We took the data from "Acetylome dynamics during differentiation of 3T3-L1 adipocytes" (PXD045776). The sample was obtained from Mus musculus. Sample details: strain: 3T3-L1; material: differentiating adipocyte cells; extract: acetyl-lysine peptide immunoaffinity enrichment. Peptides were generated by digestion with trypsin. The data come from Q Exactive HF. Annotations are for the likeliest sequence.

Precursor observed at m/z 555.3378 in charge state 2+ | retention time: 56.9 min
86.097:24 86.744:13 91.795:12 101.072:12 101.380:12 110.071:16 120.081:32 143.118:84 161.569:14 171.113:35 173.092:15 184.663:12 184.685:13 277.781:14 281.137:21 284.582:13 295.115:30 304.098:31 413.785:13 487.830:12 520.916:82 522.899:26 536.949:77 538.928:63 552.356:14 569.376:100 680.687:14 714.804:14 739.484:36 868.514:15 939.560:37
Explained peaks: 569.376 (y4); 739.484 (y6); 939.560 (y8); 171.113 (b2); 143.118 (a2); 86.097 (L/I immonium)
Call: AVAEGIPK(prop)LR (prob. 0.40); anything else (prob. 0.60)
Precursor neutral mass: 1108.661 Da